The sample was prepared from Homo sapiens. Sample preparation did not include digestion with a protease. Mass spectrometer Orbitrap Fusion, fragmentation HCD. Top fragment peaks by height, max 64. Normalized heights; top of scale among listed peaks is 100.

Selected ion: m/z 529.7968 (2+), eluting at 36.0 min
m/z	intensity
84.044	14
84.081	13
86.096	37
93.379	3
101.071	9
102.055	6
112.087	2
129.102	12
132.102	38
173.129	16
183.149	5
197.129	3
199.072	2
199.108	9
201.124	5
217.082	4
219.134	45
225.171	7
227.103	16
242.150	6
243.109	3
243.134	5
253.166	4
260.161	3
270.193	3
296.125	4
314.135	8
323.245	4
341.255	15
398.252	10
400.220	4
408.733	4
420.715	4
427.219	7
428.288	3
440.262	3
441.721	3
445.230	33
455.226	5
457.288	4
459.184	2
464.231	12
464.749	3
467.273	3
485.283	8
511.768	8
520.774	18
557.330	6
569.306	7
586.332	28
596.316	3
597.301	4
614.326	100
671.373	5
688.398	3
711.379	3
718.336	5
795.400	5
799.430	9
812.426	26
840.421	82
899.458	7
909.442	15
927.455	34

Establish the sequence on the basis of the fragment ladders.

The precursor appears at m/z 529.7968 with charge 2+; its neutral mass is 1057.579 Da.

y ladder (C-terminus first), start = water + proton (19.018):
y1 132.102: +113.084 = L/I
y2 260.161: +128.059 = Q
y 718.336: +458.175 = an unread stretch
From the final y ion to the full peptide (MH+): 340.25 = an unread stretch

Take a proton (1.007) as the start and read the b series from the N-terminus:
b 341.255: +340.248 = an unread stretch
b 428.288: +87.033 = S
b 557.330: +129.042 = E
b 671.373: +114.043 = N
b 799.430: +128.057 = Q
MH+ less water exceeds the last b ion by 241.15, corresponding to a gap (could be L/I + Q, in either order)

The steps fix <340.248>SENQQL, where a mass stands for residues that they leave open. Read L as L or I.

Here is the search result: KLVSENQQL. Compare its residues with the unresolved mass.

340.248 Da is KLV, whose residues add up to 340.247.
Whole peptide: calculated 1057.577 Da, measured 1057.579.

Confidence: 99%
Peaks accounted for: 84.044 -> immonium E-H2O; 84.081 -> immonium K-NH3; 86.096 -> immonium L/I; 101.071 -> immonium Q; 102.055 -> immonium E; 132.102 -> y1; 242.150 -> y2-H2O; 243.134 -> y2-NH3; 260.161 -> y2; 323.245 -> b3-H2O; 341.255 -> b3; 400.220 -> b7 2+; 428.288 -> b4; 557.330 -> b5; 671.373 -> b6; 718.336 -> y6; 799.430 -> b7
Likely interfering peptide: RLQSEPESI, charge 2, m/z 529.78; its peaks: 219.134 -> y2; 270.193 -> b2; 398.252 -> b3; 445.230 -> y4; 485.283 -> b4; 614.326 -> b5; 711.379 -> b6; 840.421 -> b7; 927.455 -> b8